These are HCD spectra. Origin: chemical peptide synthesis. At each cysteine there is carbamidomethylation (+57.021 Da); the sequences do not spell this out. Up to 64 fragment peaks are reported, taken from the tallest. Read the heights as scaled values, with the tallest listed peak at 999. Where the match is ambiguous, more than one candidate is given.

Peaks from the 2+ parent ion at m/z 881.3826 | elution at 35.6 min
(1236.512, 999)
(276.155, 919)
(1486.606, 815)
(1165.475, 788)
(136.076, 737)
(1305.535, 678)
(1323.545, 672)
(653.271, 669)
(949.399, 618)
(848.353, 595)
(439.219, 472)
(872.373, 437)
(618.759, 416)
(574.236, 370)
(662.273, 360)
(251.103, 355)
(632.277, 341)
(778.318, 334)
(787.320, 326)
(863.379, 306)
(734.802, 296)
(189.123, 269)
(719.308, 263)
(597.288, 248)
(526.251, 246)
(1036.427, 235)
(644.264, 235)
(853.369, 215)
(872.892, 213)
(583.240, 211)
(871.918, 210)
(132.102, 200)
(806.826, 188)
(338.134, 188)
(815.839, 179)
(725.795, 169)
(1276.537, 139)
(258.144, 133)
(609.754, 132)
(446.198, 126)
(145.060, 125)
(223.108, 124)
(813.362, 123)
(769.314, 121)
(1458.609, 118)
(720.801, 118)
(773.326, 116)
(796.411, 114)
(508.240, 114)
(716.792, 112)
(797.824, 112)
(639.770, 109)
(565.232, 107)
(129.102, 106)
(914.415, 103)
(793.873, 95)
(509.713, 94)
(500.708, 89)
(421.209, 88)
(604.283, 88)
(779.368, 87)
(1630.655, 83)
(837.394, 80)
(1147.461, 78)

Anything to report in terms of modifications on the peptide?
No modifications to list.

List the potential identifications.
RDSSWSETSEASYSGL, firm, 99%

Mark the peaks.
132.10 y1, 136.08 immonium Y, 145.06 int(SG), 189.12 y2, 223.11 int(SY-28), 251.10 int(SY), 258.14 y3-18, 276.16 y3, 338.13 int(SYS), 421.21 y4-18, 439.22 y4, 446.20 b4, 508.24 y5-18, 509.71 b9-18^2, 526.25 y5, 574.24 b10-18^2, 583.24 b10^2, 597.29 y6, 604.28 a5, 609.75 b11-18^2, 618.76 b11^2, 632.28 b5, 653.27 b12-18^2, 662.27 b12^2, 719.31 b6, 734.80 b13-18^2, 778.32 b14-18^2, 787.32 b14^2, 806.83 b15-18^2, 813.36 y8, 815.84 b15^2, 848.35 b7, 872.37 parent-18^2, 914.42 y9, 949.40 b8, 1036.43 b9, 1147.46 b10-18, 1165.48 b10, 1236.51 b11, 1305.54 b12-18, 1323.55 b12, 1458.61 a13, 1486.61 b13, 1630.66 b15

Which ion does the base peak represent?
The signal at m/z 1236.512 is annotated b11: the first 11 residues (RDSSWSETSEA), charge 1+.

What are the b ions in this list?
b4, b5, b6, b7, b8, b9, b10, b11, b12, b13, b14 and b15.

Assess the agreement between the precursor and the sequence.
Referenced to the computed m/z of 881.3817, the error is +1.0 ppm.